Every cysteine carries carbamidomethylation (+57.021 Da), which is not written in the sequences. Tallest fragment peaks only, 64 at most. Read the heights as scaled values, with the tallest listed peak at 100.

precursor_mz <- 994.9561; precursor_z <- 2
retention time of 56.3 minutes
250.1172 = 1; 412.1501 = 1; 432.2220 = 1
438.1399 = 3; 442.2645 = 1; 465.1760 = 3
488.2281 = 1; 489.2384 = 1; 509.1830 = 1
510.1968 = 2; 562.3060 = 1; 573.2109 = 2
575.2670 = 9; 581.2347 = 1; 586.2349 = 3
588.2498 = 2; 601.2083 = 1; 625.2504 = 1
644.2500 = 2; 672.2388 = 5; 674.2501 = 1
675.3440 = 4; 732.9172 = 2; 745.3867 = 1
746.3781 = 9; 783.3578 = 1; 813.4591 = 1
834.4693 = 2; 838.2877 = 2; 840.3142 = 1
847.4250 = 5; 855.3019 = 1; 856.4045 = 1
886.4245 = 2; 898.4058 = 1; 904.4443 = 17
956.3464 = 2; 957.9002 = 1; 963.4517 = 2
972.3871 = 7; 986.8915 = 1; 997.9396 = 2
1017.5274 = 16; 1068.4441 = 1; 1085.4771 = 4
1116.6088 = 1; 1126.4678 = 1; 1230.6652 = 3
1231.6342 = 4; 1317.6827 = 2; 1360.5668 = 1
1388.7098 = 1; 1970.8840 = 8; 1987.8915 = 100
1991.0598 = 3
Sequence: YNCYASNVLGTAVSNEAR [99%]
Modified residues: only the fixed ones | Molecular formula: C83H129N25O30S | Monoisotopic mass: 1987.9058 Da | Error: -4.1 ppm | Backbone bonds with an ion: 12 of 17 | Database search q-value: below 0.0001 | Observed mass: 1987.898 Da
Assignments: 250.1172 -> a2, 438.1399 -> b3, 489.2384 -> y4, 509.1830 -> internal NCYA, 573.2109 -> a4, 601.2083 -> b4, 644.2500 -> a5, 672.2388 -> b5, 675.3440 -> y6, 746.3781 -> y7, 847.4250 -> y8, 855.3019 -> b7-H2O, 856.4045 -> y16++, 886.4245 -> y9-H2O, 904.4443 -> y9, 972.3871 -> b8, 1017.5274 -> y10, 1068.4441 -> b9-NH3, 1085.4771 -> b9, 1116.6088 -> y11, 1230.6652 -> y12, 1317.6827 -> y13, 1388.7098 -> y14

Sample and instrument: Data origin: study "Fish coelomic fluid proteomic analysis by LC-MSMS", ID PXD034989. The protease here was trypsin. Acquisition instrument: timsTOF Pro.